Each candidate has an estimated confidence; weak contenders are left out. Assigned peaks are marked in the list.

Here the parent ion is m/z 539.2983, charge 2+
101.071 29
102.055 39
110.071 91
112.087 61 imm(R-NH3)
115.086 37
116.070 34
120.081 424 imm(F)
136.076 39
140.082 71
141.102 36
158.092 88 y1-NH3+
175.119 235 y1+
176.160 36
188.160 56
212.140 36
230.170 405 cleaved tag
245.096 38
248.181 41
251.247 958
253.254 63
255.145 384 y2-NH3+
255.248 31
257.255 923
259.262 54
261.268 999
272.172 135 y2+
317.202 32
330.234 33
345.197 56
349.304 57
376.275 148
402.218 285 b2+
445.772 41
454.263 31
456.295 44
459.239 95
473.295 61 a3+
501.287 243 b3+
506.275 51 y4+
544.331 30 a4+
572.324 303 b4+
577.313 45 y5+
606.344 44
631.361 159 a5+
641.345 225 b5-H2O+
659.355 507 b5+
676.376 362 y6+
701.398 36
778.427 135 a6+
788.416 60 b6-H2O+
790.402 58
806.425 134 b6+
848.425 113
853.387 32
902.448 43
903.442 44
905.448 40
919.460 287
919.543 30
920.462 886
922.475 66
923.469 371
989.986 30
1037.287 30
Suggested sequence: [TMT6plex]-GDVASFPR
Confidence: 99%
Mods: a TMT 6/10/11-plex tag on the N-terminus; Calculated monoisotopic mass: 1076.5817 Da; Intensity explained: 41%; Bonds covered: 6 of 7; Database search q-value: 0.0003; Protein: Uncharacterized protein (MGAL_10B009204, A0A8B6ENC1); Protein positions: 74-81; Protein's organism: Mytilus galloprovincialis

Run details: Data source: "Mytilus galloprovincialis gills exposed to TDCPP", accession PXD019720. Organism of origin: Mytilus galloprovincialis. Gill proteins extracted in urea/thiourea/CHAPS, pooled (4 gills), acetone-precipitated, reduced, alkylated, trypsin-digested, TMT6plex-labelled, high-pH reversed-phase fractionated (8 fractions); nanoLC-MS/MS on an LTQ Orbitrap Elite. Enzyme used for proteolysis: trypsin. The measurements were made on LTQ Orbitrap Elite.